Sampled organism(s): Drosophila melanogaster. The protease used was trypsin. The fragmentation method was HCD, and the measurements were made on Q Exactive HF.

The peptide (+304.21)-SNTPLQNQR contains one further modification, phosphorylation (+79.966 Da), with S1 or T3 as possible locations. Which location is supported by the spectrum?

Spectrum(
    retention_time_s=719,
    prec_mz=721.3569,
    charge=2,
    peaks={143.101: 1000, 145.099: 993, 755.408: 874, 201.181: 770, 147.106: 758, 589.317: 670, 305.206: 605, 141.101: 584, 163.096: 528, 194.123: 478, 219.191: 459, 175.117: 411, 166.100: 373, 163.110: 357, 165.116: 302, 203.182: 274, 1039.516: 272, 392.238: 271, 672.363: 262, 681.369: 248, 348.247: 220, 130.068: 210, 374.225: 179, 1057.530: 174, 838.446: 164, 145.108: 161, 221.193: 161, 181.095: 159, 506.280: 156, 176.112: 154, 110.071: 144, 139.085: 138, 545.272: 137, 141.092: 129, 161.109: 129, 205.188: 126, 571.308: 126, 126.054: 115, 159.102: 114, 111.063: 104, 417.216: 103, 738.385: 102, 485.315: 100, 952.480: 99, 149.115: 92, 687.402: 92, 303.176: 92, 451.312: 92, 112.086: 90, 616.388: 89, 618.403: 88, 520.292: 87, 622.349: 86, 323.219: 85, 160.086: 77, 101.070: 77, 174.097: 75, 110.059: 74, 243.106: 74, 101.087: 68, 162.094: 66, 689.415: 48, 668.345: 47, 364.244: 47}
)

site: T3 | peptide: (+304.21)-SNT(+79.97)PLQNQR. Compatible with b1 at 392.238 and b2 at 506.280: T3. Not compatible: S1.

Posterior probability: 99%
Labelled peaks: {"175.117": "y1", "303.176": "y2", "417.216": "y3", "545.272": "y4", "755.408": "y6", "392.238": "b1", "506.280": "b2", "738.385": "y6-NH3", "838.446": "y7-H3PO4", "952.480": "y8-H3PO4", "589.317": "b3-H3PO4", "364.244": "a1", "672.363": "prec-H3PO4^2+", "101.070": "immonium Q", "112.086": "immonium R-NH3"}